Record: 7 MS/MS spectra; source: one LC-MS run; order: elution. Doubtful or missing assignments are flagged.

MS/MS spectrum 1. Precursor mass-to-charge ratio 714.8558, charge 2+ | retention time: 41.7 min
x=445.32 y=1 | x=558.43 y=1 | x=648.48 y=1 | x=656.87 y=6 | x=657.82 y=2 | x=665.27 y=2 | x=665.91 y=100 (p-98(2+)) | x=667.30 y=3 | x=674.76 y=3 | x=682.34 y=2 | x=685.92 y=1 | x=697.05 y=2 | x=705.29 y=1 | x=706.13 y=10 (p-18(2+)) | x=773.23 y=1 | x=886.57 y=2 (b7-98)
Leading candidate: (tmt)-TAS(ph)TNSIAQAR
Certainty: less likely, 30%
Also possible: (tmt)-TASTNS(ph)IAQAR [less likely, 25%]; (tmt)-TAST(ph)NSIAQAR [less likely, 20%]; (tmt)-T(ph)ASTNSIAQAR [less likely, 15%]
Same sequence; the site is what is uncertain.
Protein: Guanine nucleotide-binding protein G(I)/G(S)/G(O) subunit gamma-12 (Gng12, Q9DAS9)
Protein positions: 5-15
Protein's organism: Mus musculus

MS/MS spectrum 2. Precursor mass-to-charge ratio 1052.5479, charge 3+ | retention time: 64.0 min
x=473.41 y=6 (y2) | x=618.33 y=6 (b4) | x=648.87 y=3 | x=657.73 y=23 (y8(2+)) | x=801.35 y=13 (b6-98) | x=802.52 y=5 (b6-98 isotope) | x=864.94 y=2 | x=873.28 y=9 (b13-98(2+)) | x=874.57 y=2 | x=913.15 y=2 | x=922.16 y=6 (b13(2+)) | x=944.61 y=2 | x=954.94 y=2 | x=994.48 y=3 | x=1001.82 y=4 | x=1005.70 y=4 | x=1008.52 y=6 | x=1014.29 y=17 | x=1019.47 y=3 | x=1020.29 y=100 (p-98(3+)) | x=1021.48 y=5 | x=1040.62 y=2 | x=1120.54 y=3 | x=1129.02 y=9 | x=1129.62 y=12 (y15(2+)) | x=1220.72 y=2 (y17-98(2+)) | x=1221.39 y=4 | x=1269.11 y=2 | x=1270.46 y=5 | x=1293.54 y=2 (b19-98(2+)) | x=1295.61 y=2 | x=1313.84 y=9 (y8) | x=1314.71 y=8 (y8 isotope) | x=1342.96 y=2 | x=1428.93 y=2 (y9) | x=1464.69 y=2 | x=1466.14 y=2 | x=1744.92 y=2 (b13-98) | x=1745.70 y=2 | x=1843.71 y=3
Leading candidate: (tmt)-ATTDNS(ph)PSSK(tmt)AEDGPAK(tmt)EEPK(tmt)
Certainty: more likely than not, 70%
Also possible: (tmt)-ATTDNSPS(ph)SK(tmt)AEDGPAK(tmt)EEPK(tmt) [less likely, 10%]; (tmt)-ATTDNSPSS(ph)K(tmt)AEDGPAK(tmt)EEPK(tmt) [less likely, 5%]
Same sequence; the site is what is uncertain.
Protein: Neuromodulin (Gap43, P06837)
Protein positions: 137-157
Protein's organism: Mus musculus

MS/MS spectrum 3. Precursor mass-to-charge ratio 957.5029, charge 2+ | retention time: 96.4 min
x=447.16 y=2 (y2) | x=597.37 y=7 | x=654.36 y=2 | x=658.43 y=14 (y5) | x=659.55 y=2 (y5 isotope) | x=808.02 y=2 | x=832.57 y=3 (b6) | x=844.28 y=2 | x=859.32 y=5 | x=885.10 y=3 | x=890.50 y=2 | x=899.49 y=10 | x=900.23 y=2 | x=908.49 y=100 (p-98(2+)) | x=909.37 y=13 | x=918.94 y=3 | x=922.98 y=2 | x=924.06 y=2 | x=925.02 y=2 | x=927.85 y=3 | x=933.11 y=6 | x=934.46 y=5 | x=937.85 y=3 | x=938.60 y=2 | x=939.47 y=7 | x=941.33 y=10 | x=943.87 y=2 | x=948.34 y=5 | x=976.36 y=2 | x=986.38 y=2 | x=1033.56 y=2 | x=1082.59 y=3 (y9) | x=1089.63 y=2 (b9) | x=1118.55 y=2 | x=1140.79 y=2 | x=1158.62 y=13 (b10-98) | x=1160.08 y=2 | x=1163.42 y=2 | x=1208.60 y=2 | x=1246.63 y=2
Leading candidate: (tmt)-VESTSVGSIS(ph)PGGAK(tmt)
Certainty: highly likely, 90%
Also possible: none found
Formula: C73[13C]8H139N18[15N]2O30P
Bonds covered: 4 of 14
Protein: Band 4.1-like protein 3 (Epb41l3, Q9WV92)
Protein positions: 795-809
Protein's organism: Mus musculus

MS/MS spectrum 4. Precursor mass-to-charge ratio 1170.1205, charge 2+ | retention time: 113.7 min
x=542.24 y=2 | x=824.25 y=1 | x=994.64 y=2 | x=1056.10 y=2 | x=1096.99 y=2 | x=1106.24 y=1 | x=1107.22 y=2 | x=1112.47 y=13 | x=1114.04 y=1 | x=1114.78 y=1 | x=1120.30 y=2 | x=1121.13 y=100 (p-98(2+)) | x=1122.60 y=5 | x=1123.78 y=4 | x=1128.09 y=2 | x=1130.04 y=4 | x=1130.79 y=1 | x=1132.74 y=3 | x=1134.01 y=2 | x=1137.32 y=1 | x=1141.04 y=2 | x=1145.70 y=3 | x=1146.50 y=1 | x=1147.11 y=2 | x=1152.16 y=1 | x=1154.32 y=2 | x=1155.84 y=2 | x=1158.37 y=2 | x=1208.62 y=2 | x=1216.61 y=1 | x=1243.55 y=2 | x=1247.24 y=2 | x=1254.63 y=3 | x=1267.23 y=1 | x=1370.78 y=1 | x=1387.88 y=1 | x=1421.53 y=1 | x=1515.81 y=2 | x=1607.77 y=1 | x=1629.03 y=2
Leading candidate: (tmt)-RS(ph)SAIGIENIQEVQEK(tmt)
Certainty: about even, 45%
Also possible: (tmt)-RSS(ph)AIGIENIQEVQEK(tmt) [about even, 45%]
Same sequence; the site is what is uncertain.
Protein: Rap1 GTPase-activating protein 1 (Rap1gap, A2ALS5)
Protein positions: 497-512
Protein's organism: Mus musculus

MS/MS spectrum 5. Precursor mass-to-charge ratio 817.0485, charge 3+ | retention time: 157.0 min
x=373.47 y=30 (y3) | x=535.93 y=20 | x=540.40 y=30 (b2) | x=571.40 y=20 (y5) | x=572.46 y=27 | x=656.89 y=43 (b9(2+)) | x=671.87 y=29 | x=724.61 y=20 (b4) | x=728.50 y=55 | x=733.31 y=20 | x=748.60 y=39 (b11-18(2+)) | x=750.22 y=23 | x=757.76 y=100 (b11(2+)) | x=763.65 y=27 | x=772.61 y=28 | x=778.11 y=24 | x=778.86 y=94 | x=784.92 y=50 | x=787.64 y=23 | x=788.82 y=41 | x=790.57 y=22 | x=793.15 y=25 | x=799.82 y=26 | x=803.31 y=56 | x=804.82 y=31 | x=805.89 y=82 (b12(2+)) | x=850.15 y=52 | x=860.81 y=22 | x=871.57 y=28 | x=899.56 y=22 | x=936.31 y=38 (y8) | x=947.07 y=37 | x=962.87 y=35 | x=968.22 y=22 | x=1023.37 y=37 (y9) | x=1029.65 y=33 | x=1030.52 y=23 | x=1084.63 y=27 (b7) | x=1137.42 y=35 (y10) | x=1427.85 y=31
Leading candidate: (tmt)-YFPSSC(cam)LDLNSPTS(ph)PTPTR
Certainty: more likely than not, 75%
Also possible: (tmt)-YFPSSC(cam)LDLNSPTSPT(ph)PTR [less likely, 5%]; (tmt)-YFPSSC(cam)LDLNSPT(ph)SPTPTR [less likely, 5%]
Same sequence; the site is what is uncertain.
Protein: Cyclin-dependent kinase-like 5 (Cdkl5, Q3UTQ8)
Protein positions: 516-534
Protein's organism: Mus musculus

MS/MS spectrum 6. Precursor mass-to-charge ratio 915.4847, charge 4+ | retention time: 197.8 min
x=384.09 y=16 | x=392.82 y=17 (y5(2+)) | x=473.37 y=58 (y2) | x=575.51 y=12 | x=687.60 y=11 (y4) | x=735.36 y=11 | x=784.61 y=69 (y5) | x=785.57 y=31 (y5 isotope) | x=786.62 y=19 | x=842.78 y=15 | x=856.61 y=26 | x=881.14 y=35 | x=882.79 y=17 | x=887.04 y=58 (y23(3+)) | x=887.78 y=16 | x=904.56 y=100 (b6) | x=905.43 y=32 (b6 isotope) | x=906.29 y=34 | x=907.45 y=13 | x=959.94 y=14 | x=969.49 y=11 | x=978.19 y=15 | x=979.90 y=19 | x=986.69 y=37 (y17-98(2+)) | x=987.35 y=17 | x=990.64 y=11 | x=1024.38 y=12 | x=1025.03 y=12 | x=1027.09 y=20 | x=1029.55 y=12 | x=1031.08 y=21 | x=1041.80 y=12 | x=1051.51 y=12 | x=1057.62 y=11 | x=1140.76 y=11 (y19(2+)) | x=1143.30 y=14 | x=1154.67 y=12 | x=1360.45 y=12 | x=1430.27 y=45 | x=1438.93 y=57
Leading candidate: (tmt)-GLDFEIPPPSPPLNLHELSGPAEGT(ph)PLTPK(tmt)
Certainty: less likely, 35%
Also possible: (tmt)-GLDFEIPPPS(ph)PPLNLHELSGPAEGTPLTPK(tmt) [less likely, 25%]; (tmt)-GLDFEIPPPSPPLNLHELS(ph)GPAEGTPLTPK(tmt) [less likely, 25%]
Same sequence; the site is what is uncertain.
Protein: SRC kinase signaling inhibitor 1 (Srcin1, Q9QWI6)
Protein positions: 924-953
Protein's organism: Mus musculus

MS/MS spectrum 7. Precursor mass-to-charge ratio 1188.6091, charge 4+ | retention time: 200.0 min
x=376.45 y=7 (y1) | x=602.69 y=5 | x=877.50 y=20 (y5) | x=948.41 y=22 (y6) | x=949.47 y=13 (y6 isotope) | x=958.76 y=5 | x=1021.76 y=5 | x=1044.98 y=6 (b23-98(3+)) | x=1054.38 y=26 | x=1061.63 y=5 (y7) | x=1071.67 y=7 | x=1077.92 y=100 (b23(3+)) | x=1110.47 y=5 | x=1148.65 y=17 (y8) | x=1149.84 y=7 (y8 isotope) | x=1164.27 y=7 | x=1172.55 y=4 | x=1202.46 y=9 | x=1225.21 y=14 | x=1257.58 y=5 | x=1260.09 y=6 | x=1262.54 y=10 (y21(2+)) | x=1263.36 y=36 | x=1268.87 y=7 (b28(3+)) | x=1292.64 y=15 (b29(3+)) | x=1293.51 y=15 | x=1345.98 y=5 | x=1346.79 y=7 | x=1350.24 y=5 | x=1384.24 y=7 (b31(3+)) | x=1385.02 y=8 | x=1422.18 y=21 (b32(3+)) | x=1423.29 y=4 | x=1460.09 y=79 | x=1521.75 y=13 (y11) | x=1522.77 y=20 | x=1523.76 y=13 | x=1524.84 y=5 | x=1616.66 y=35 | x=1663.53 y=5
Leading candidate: (tmt)-TSDSK(tmt)EEIK(tmt)EPES(ph)FNAAAQEAEAPYISIAC(cam)DLIK(tmt)
Certainty: less likely, 30%
Also possible: (tmt)-TS(ph)DSK(tmt)EEIK(tmt)EPESFNAAAQEAEAPYISIAC(cam)DLIK(tmt) [less likely, 20%]; (tmt)-TSDS(ph)K(tmt)EEIK(tmt)EPESFNAAAQEAEAPYISIAC(cam)DLIK(tmt) [less likely, 20%]; (tmt)-T(ph)SDSK(tmt)EEIK(tmt)EPESFNAAAQEAEAPYISIAC(cam)DLIK(tmt) [less likely, 15%]
Same sequence; the site is what is uncertain.
Protein: Reticulon-4 (Rtn4, Q99P72)
Protein positions: 648-681
Protein's organism: Mus musculus

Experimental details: Sample source (organism): Mus musculus. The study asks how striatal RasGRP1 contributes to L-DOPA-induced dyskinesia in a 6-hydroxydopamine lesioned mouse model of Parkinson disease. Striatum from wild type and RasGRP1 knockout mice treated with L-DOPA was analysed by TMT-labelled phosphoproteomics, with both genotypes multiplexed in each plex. Proteolytic enzyme: trypsin. Acquired on Orbitrap Fusion with CID. Fragment masses are of low resolution, good to about 0.5 m/z.